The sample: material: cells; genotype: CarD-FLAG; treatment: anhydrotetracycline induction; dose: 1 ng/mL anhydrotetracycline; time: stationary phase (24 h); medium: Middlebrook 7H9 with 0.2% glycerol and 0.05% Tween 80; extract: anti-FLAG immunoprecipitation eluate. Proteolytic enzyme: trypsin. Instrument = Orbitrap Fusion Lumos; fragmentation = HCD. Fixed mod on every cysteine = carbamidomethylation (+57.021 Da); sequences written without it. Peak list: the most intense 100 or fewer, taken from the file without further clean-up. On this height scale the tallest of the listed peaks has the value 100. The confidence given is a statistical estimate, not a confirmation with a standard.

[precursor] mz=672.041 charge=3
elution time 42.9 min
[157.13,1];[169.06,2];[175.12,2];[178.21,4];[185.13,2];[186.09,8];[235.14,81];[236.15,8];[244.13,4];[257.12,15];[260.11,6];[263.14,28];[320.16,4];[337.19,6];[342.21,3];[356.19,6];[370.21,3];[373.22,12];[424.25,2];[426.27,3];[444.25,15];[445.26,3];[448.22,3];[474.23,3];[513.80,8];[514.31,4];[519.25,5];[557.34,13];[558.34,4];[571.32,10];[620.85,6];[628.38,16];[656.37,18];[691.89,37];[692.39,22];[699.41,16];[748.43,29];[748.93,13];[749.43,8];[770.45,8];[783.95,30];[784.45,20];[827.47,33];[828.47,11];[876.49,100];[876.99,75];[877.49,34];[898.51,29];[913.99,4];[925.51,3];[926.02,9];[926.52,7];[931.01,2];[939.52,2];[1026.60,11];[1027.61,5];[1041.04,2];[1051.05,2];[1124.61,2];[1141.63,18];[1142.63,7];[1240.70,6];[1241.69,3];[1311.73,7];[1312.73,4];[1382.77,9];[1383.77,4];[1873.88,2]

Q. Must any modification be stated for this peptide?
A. None to report.

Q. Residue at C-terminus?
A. R, that is, arginine.

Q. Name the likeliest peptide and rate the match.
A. YVGQAIAAVDKAGAAALAPTR
ID confidence: confident

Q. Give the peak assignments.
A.
| m/z | ion |
|---|---|
| 157.13 | internal AI-CO |
| 175.12 | y1 |
| 185.13 | internal AI |
| 186.09 | internal GQ |
| 235.14 | a2 |
| 236.15 | a2 iso1 |
| 244.13 | internal DK |
| 257.12 | internal GQA |
| 263.14 | b2 |
| 320.16 | b3 |
| 356.19 | y3-NH3 |
| 370.21 | internal GQAI |
| 373.22 | y3 |
| 444.25 | y4 |
| 445.26 | y4 iso1 |
| 448.22 | b4 |
| 513.80 | y11(2+) |
| 514.31 | y11(2+) iso1 |
| 519.25 | b5 |
| 557.34 | y5 |
| 558.34 | y5 iso1 |
| 571.32 | y12(2+) |
| 620.85 | y13(2+) |
| 628.38 | y6 |
| 656.37 | y14(2+) |
| 691.89 | y15(2+) |
| 692.39 | y15(2+) iso1 |
| 699.41 | y7 |
| 748.43 | y16(2+) |
| 748.93 | y16(2+) iso1 |
| 749.43 | y16(2+) iso2 |
| 770.45 | y8 |
| 783.95 | y17(2+) |
| 784.45 | y17(2+) iso1 |
| 827.47 | y9 |
| 828.47 | y9 iso1 |
| 876.49 | y19(2+) |
| 876.99 | y19(2+) iso1 |
| 877.49 | y19(2+) iso2 |
| 898.51 | y10 |
| 926.02 | y20(2+) |
| 926.52 | y20(2+) iso1 |
| 1026.60 | y11 |
| 1027.61 | y11 iso1 |
| 1124.61 | y12-NH3 |
| 1141.63 | y12 |
| 1142.63 | y12 iso1 |
| 1240.70 | y13 |
| 1311.73 | y14 |
| 1312.73 | y14 iso1 |
| 1382.77 | y15 |
| 1383.77 | y15 iso1 |

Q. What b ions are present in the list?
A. b2, b3, b4 and b5.

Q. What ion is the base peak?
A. What appears at m/z 876.49 is y19(2+), namely the last 19 residues (GQAIAAVDKAGAAALAPTR), charge 2+.

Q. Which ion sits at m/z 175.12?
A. m/z 175.12, ion y1, the last residue (R), charge 1+.

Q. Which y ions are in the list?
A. y1, y3, y4, y5, y6, y7, y8, y9, y10, y11, y12, y13, y14, y15, y16, y17, y19 and y20.